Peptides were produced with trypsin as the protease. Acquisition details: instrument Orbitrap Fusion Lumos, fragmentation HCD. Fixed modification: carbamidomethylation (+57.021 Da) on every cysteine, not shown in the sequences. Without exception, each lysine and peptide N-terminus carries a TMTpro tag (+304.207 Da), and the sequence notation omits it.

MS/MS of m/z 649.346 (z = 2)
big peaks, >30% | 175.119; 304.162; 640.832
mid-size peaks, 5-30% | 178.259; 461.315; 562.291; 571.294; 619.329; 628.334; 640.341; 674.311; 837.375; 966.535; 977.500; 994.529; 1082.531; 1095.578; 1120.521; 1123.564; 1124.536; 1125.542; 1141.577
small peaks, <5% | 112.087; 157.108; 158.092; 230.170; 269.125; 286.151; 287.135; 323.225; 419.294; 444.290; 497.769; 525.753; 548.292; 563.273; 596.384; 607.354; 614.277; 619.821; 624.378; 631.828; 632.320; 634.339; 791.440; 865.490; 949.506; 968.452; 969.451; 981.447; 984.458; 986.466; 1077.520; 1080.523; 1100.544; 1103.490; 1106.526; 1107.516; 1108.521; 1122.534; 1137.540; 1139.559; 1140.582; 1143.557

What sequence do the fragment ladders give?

A precursor at m/z 649.346 with charge 2+ means a neutral mass of 1296.677 Da.

Reading the y ions from the C-terminus, with water plus a proton (19.018) as the start:
y1 175.119: +156.101 = R
y2 304.162: +129.043 = E
y ion 674.311: +370.149 = an unresolved gap
y ion 837.375: +163.064 = Y
Taking the last y ion from MH+ leaves 460.31 = R with the terminal +304.21

The b series goes from the N-terminus, and its starting value is a proton (1.007):
b1 461.315: +460.308 = R with the terminal +304.21
b2 624.378: +163.063 = Y
b ion 865.490: +241.112 = an unresolved gap
b ion 994.529: +129.039 = E
b ion 1123.564: +129.035 = E
Step from the final b ion to the whole peptide (MH+ - H2O): 156.11 = R

These steps get as far as RY[gap 241.112]EER, leaving the gaps open.

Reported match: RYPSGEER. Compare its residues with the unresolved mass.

Gap 241.112 -> PSG (241.106)
The whole peptide comes to 1296.675 Da, against 1296.677 measured.

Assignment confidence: 98%
Peak labels:
112.087,imm R-17
157.108,y1-18
158.092,y1-17
175.119,y1
286.151,y2-18
287.135,y2-17
304.162,y2
461.315,b1
497.769,b6^2
562.291,b7^2
596.384,a2
607.354,b2-17
624.378,b2
640.341,precursor-18^2
640.832,precursor-17^2
674.311,y6
791.440,b4-17
837.375,y7
865.490,b5
966.535,a6
977.500,b6-17
994.529,b6
1095.578,a7
1123.564,b7